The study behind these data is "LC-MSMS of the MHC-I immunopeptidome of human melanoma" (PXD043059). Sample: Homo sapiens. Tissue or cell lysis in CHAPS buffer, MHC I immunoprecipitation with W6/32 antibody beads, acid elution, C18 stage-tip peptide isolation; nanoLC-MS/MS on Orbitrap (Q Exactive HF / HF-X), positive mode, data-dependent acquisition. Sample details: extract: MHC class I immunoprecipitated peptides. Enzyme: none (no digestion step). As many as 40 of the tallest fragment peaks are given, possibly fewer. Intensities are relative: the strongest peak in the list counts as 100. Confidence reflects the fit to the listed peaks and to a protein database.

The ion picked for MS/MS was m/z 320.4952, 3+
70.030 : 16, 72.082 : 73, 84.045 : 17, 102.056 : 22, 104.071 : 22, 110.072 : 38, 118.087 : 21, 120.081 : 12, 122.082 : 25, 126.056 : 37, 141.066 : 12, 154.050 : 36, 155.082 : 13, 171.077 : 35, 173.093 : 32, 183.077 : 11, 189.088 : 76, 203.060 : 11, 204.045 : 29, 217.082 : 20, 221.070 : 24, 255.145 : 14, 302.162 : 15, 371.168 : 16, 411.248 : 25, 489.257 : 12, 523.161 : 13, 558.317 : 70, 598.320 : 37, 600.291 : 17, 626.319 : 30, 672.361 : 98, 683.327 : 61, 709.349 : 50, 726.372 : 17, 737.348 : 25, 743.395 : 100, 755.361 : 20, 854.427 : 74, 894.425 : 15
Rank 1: SEANFRHV
Assignment confidence: 0.99
Mods: none
Calculated mass: 958.4621 Da
Intensity explained: 53%
Cleavages seen: 6 of 7
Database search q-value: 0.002
Observed mass: 958.464 Da
Stretches of unproven order: S1-E2
Assigned peaks: 118.087 = y1, 255.145 = y2, 411.248 = y3, 558.317 = y4, 672.361 = y5, 743.395 = y6, 217.082 = b2, 726.372 = y6-NH3, 854.427 = y7-H2O, 189.088 = a2, 489.257 = int(ANFR), 72.082 = Imm-V, 84.045 = Imm-E-H2O, 102.056 = Imm-E, 110.072 = Imm-H, 120.081 = Imm-F